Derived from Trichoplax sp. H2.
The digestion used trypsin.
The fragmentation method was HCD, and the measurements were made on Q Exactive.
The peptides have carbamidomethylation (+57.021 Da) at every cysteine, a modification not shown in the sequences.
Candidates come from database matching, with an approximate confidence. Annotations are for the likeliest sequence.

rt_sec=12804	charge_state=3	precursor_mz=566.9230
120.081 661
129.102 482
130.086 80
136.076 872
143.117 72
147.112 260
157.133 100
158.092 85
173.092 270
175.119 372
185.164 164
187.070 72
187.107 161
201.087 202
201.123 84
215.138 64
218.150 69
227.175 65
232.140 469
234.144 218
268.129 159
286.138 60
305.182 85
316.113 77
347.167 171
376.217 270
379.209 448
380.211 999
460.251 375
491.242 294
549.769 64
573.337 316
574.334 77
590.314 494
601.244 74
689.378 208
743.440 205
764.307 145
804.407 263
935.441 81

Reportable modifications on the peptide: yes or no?
No modification to report.

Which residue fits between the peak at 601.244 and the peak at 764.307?
The gap amounts to 163.063; the matching residue is tyrosine (Y) at residue mass 163.063.

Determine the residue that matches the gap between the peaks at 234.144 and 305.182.
The residue mass of alanine (A) is 71.037, which matches the gap of 71.038.

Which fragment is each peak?
129.10 is y1-H2O | 130.09 is y1-NH3 | 136.08 is imm. Y | 147.11 is y1 | 173.09 is a2 | 187.07 is int. DA | 201.09 is b2 | 234.14 is y2 | 268.13 is int. PST-H2O | 286.14 is int. PST | 305.18 is y3 | 316.11 is b3 | 376.22 is y4 | 491.24 is y5 | 590.31 is y6 | 601.24 is b6 | 689.38 is y7 | 764.31 is b7 | 804.41 is y8 | 935.44 is y9

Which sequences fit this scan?
AEDPSTYMDVVDAASK (prob. 99%)

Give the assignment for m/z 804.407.
m/z 804.407 = y8; the last 8 residues (DVVDAASK), charge 1+.